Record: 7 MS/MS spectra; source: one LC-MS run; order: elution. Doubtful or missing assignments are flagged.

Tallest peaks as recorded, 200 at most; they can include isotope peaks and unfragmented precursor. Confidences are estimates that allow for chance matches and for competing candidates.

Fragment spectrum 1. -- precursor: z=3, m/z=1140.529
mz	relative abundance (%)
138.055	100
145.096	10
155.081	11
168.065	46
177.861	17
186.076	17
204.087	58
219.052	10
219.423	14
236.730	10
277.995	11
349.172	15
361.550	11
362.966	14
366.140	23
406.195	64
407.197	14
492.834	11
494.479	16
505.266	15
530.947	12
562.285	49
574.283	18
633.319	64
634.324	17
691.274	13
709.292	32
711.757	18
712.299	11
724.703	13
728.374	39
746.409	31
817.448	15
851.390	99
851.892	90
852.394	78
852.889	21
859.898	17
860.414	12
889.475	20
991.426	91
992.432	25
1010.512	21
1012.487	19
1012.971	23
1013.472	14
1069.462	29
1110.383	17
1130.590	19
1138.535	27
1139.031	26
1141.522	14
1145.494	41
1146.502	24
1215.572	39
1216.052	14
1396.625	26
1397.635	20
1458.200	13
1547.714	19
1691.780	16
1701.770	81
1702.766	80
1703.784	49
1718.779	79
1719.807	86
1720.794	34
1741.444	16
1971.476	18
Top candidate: unknown
Observed mass: 3418.565 Da

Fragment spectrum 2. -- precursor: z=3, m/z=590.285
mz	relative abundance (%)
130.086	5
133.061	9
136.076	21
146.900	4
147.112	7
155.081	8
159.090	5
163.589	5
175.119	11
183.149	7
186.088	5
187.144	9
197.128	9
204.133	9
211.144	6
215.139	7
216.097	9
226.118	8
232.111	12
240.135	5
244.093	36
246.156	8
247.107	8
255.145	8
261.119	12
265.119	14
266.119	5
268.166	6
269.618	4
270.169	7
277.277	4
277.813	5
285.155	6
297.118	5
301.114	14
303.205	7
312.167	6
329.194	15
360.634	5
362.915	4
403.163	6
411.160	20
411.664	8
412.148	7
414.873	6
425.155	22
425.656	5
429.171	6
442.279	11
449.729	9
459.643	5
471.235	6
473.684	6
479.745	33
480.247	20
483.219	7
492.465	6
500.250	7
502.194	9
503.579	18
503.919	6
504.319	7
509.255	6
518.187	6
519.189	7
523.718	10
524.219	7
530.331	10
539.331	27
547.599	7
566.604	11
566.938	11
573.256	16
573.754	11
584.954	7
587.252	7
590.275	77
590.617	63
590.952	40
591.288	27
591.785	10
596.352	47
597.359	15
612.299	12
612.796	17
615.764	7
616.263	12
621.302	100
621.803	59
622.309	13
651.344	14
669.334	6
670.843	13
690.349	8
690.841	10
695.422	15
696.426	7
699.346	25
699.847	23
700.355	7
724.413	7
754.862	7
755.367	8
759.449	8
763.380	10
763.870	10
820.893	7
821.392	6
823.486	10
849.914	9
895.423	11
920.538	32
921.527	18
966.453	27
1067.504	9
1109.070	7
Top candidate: AGDQGVPGEPGAVGPLGPR and a calcium ion in place of two protons (+37.947 Da), position not fixed by the fragments
Estimated confidence: probable
Protein match: Collagen alpha-2(V) chain (Col5a2, Q3U962); Observed mass: 1767.833 Da
Annotation: 155.081 (PG internal), 175.119 (y1), 183.149 (PL-CO internal), 186.088 (QG internal), 197.128 (VP internal), 211.144 (PL internal), 216.097 (a3), 226.118 (PGA internal), 244.093 (b3), 255.145 (y2-NH3), 268.166 (GPL internal), 270.169 (y5++), 285.155 (QGV internal), 301.114 (GDQ internal), 312.167 (y3-NH3), 329.194 (y3), 411.160 (b5-H2O), 412.148 (b5-NH3), 429.171 (b5), 442.279 (y4), 509.255 (y16+++), 539.331 (y5), 547.599 (y17+++), 566.604 (y18+++), 566.938 (y18+++ isotope), 596.352 (y6), 597.359 (y6 isotope), 612.299 (y13-H2O++), 612.796 (y13-NH3++), 621.302 (y13++), 621.803 (y13++ isotope), 622.309 (y13++ 2nd isotope), 670.843 (y14++), 690.349 (y15-H2O++), 690.841 (y15-NH3++), 695.422 (y7), 696.426 (y7 isotope), 699.346 (y15++), 699.847 (y15++ isotope), 754.862 (y16-NH3++), 755.367 (y16-NH3++ isotope), 763.380 (y16++), 820.893 (y17++), 821.392 (y17++ isotope), 823.486 (y9), 920.538 (y10)

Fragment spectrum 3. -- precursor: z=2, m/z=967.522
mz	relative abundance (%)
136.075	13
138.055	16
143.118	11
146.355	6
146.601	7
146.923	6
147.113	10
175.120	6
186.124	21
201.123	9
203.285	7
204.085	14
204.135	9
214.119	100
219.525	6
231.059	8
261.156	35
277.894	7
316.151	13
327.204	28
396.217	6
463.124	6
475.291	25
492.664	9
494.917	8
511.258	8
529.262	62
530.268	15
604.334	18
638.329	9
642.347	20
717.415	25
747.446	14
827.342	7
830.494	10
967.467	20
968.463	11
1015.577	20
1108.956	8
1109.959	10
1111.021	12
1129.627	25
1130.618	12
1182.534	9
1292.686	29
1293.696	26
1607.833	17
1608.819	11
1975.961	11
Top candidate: [+57.0215]-VGLSDLYNGQILETIGGK
Estimated confidence: likely
Observed mass: 1933.029 Da
Annotation: 136.075 (imm Y), 147.113 (y1), 186.124 (a2), 201.123 (LS internal), 204.135 (y2), 214.119 (b2), 261.156 (y3), 316.151 (LSD internal), 327.204 (b3), 475.291 (y5), 511.258 (b5-H2O), 529.262 (b5), 530.268 (b5 isotope), 604.334 (y6), 638.329 (y12-NH3++), 642.347 (b6), 717.415 (y7), 830.494 (y8), 1015.577 (y10), 1129.627 (y11), 1292.686 (y12), 1293.696 (y12 isotope), 1607.833 (y15)

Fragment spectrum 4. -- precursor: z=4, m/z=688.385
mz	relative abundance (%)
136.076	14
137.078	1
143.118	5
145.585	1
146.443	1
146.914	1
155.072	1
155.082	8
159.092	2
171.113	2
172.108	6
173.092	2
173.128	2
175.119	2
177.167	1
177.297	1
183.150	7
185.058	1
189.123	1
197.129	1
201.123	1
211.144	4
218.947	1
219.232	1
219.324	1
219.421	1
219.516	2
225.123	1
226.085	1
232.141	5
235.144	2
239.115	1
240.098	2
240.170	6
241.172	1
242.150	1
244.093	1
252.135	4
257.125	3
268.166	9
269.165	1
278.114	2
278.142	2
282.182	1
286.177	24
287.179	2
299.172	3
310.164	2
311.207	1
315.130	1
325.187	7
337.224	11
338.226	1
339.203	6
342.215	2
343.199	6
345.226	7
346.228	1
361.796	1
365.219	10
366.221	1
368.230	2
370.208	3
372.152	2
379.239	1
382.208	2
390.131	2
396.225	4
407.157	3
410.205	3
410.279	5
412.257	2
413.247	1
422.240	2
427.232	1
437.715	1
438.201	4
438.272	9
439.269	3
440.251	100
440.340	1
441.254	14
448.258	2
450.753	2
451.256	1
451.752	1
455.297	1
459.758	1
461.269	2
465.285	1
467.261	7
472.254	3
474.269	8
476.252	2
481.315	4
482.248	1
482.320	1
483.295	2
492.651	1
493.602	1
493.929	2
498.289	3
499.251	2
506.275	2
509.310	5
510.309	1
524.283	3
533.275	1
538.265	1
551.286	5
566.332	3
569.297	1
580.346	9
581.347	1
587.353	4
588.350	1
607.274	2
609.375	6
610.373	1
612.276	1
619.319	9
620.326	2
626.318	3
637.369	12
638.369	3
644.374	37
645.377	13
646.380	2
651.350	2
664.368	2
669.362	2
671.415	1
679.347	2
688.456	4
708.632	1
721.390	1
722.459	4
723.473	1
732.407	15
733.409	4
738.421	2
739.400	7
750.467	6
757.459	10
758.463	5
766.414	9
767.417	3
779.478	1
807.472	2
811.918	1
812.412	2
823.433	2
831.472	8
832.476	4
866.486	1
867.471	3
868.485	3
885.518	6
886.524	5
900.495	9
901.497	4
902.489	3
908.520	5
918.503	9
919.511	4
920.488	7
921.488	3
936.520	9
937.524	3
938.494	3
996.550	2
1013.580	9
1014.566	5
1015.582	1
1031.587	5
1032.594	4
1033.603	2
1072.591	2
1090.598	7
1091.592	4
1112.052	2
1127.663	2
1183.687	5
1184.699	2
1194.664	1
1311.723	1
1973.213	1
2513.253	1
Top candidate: KGSQAFLVSIYNEQGIQQLGLELGR isolated at M+2
Estimated confidence: likely
Could also be: KGSQAFLVSIYN[+0.9840]EQGIQQLGLELGR isolated at M+1 - unlikely
Protein match: Collagen alpha-1(V) chain (Col5a1, O88207); Observed mass: 2749.511 Da (M+2 peak)
Annotation under the best match: 136.076 (imm Y), 137.078 (imm Y isotope), 175.119 (y1), 232.141 (y2), 299.172 (QGI internal), 310.164 (b6++), 315.130 (EQG internal), 345.226 (y3), 346.228 (y3 isotope), 370.208 (IQQ internal), 372.152 (NEQ internal), 379.239 (y7++), 407.157 (YNE internal), 412.257 (QLGL internal), 427.232 (QGIQ internal), 450.753 (b9-H2O++), 451.256 (b9-H2O++ isotope), 459.758 (b9++), 472.254 (b5), 474.269 (y4), 483.295 (IQQL internal), 498.289 (y9-H2O++), 587.353 (y5), 619.319 (b6), 620.326 (b6 isotope), 644.374 (y6), 645.377 (y6 isotope), 646.380 (y6 2nd isotope), 732.407 (b7), 733.409 (b7 isotope), 757.459 (y7), 758.463 (y7 isotope), 811.918 (b15++), 831.472 (b8), 832.476 (b8 isotope), 868.485 (y8-NH3), 885.518 (y8), 886.524 (y8 isotope), 900.495 (b9-H2O), 901.497 (b9-H2O isotope), 918.503 (b9), 919.511 (b9 isotope), 996.550 (y9-NH3), 1013.580 (y9), 1014.566 (b10-NH3), 1031.587 (b10), 1032.594 (b10 isotope), 1033.603 (b10 2nd isotope), 1183.687 (y11), 1184.699 (y11 isotope), 1194.664 (b11)

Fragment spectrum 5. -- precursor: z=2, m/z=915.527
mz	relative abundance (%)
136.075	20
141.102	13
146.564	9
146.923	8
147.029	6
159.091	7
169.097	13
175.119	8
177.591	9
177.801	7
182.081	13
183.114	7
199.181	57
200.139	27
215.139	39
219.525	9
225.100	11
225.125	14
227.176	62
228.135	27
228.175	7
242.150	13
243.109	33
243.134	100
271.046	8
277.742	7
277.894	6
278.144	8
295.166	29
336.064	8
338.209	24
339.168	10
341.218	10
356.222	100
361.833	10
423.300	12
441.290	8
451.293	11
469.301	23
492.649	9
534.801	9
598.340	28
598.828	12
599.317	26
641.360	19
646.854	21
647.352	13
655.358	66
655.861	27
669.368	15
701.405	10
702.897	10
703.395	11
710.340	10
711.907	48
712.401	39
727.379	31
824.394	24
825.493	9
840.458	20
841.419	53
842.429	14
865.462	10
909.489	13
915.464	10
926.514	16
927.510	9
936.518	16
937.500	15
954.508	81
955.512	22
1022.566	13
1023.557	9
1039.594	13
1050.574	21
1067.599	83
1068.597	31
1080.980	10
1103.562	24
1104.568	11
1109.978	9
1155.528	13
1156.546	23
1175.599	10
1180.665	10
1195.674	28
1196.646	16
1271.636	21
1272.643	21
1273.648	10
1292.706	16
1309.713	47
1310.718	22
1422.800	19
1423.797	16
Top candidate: ELLIGDKNALQNIILY
Estimated confidence: confident
Chemical formula: C84H140N20O25; Intensity explained: 63%; Protein match: Periostin (Postn, Q62009); Observed mass: 1829.039 Da; Cleavage: one end was not made by the enzyme
Annotation: 136.075 (imm Y), 182.081 (y1), 199.181 (LL-CO internal), 200.139 (NI-CO internal), 215.139 (a2), 225.125 (b2-H2O), 227.176 (LL internal), 228.135 (NI internal), 242.150 (LQ internal), 243.109 (QN internal), 243.134 (b2), 295.166 (y2), 338.209 (b3-H2O), 341.218 (NII internal), 356.222 (b3), 451.293 (b4-H2O), 469.301 (b4), 598.340 (b11++), 641.360 (b6), 646.854 (b12-NH3++), 647.352 (b12-NH3++ isotope), 655.358 (b12++), 655.861 (b12++ isotope), 702.897 (b13-H2O++), 703.395 (b13-NH3++), 711.907 (b13++), 865.462 (b8-H2O), 936.518 (b9-H2O), 937.500 (b9-NH3), 954.508 (b9), 955.512 (b9 isotope), 1050.574 (b10-NH3), 1067.599 (b10), 1068.597 (b10 isotope), 1195.674 (b11), 1292.706 (b12-NH3), 1309.713 (b12), 1310.718 (b12 isotope), 1422.800 (b13), 1423.797 (b13 isotope)

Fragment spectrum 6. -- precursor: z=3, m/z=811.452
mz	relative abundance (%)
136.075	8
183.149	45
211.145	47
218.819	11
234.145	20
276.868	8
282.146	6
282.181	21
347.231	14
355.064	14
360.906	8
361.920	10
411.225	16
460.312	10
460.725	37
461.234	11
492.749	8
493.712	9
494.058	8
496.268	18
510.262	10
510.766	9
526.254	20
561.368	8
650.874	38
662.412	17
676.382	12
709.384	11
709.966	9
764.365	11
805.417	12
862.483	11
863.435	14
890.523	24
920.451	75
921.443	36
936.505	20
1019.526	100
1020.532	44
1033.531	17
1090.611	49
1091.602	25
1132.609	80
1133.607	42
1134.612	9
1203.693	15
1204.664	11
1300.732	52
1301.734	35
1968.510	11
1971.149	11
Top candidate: [+57.0215]-VPTAHLEDVLPLAEDITTILSK
Estimated confidence: possible
Could also be: VPTAH[+57.0215]LEDVLPLAEDITTILSK - unlikely
Observed mass: 2431.334 Da
Annotation under the best match: 183.149 (LP-CO internal), 211.145 (LP internal), 234.145 (y2), 282.146 (b5++), 282.181 (PLA internal), 347.231 (y3), 411.225 (PLAE internal), 460.312 (y4), 460.725 (b8++), 510.262 (b9++), 510.766 (b9++ isotope), 526.254 (PLAED internal), 561.368 (y5), 650.874 (y12++), 662.412 (y6), 676.382 (b6), 805.417 (b7), 890.523 (y8), 920.451 (b8), 936.505 (b17++), 1019.526 (b9), 1020.532 (b9 isotope), 1090.611 (y10), 1132.609 (b10), 1133.607 (b10 isotope), 1134.612 (b10 2nd isotope), 1203.693 (y11), 1300.732 (y12), 1301.734 (y12 isotope)

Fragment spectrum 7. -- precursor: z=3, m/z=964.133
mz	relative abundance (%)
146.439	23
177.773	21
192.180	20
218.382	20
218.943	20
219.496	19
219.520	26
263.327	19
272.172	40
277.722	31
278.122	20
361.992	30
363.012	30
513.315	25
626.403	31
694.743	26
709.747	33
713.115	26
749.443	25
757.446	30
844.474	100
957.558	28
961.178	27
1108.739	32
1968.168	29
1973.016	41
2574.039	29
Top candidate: LYDNPWHC[+57.0215]TC[+57.0215]ELETLISMLQIPR isolated at M+1
Estimated confidence: probable
Chemical formula: C127H197N33O38S3; Intensity explained: 32%; Protein match: Leucine-rich repeat-containing protein 17 (Lrrc17, Q9CXD9); Observed mass: 2889.377 Da (M+1 peak)
Annotation: 272.172 (y2), 513.315 (y4), 626.403 (y5), 757.446 (y6), 844.474 (y7), 957.558 (y8)

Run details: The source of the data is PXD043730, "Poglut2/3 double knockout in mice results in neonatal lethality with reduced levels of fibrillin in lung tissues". This one is from Mus musculus. The digestion used trypsin. The mass spectrometer used was Q Exactive, with HCD as the fragmentation method.